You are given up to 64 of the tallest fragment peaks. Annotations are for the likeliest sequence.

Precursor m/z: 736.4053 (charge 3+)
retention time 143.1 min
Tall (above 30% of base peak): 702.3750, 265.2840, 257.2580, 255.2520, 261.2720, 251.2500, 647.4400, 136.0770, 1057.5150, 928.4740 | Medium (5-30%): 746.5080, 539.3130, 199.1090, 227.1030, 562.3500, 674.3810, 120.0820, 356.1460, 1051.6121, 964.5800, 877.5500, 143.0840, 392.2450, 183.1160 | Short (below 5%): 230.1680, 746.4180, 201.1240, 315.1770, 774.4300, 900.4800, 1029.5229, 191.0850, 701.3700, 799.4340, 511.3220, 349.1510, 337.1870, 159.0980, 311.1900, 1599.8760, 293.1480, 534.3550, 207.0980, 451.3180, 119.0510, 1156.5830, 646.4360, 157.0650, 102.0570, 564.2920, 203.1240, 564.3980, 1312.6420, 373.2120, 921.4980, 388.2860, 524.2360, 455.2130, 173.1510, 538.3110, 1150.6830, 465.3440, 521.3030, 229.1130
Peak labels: 451.3180 y1, 534.3550 y2, 647.4400 y3, 746.5080 y4, 877.5500 y5, 964.5800 y6, 1051.6121 y7, 1150.6830 y8, 392.2450 b1, 539.3130 b2, 702.3750 b3, 799.4340 b4, 928.4740 b5, 1057.5150 b6, 1156.5830 b7, 521.3030 b2-H2O, 1312.6420 b9-H2O, 511.3220 a2, 674.3810 a3, 900.4800 a5, 1029.5229 a6, 199.1090 int. PE-CO, 227.1030 int. PE, 356.1460 int. PEE, 455.2130 int. PEEV, 120.0820 immonium F, 136.0770 immonium Y
Ranked matches:
  (tmtpro)-SFYPEEVSSMVLT(-h2o)K(tmtpro) (fairly high)
Mods: a TMTpro tag on the N-terminus, dehydration on T13 and a TMTpro tag on K14
Calculated mass: 2206.1841 Da
Bond coverage: 13 of 13

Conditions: The material is from Cricetulus griseus. Experimental condition: run type: fraction series; strain: CHO-K1 GS; material: cells; extract: tryptic peptides, high pH reversed-phase fraction; fraction: fraction 3. Digestion enzyme: trypsin. Mass spectrometer: timsTOF Pro.